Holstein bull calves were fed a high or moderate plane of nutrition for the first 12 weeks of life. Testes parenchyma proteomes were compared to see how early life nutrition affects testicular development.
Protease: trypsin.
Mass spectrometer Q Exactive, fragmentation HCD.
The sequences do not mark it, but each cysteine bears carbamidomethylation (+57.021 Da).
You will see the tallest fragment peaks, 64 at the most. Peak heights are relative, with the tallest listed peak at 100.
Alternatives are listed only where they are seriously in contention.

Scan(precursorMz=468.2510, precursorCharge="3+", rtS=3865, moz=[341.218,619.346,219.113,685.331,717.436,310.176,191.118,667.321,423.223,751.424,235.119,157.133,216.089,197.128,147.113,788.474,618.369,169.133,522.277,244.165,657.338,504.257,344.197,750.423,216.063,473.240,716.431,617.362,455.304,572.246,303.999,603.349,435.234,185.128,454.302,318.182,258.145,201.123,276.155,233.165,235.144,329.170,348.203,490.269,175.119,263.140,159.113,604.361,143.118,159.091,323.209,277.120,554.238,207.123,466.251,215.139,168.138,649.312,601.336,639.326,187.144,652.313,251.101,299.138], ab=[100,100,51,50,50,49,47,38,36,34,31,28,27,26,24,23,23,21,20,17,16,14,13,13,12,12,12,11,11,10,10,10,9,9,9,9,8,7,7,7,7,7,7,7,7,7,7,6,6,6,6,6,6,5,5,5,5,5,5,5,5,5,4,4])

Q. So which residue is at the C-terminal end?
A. That is lysine (K).

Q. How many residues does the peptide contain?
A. The peptide has 12 residues.

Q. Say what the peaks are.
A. 147.113 y1, 207.123 a2, 235.119 b2, 258.145 y2-H2O, 276.155 y2, 310.176 y5^2+, 344.197 internal PVF, 348.203 b3, 423.223 y3, 435.234 b4, 473.240 internal PVFE, 504.257 b5-H2O, 601.336 y5-H2O, 619.346 y5, 657.338 a6, 667.321 b6-H2O, 685.331 b6

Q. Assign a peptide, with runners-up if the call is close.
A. PHISSYVPVFEK (confidence 0.99)

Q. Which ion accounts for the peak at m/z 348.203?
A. The identity of the m/z 348.203 peak is b3: the first 3 residues (PHI), charge 1+.

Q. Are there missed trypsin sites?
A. No site was missed.

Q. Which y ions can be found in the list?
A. y1, y2, y3 and y5.

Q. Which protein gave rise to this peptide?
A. Probable ATP-dependent RNA helicase DDX4 (DDX4, Q5W5U4), residues 13 to 24 (not unique: other genes encoding it, 1).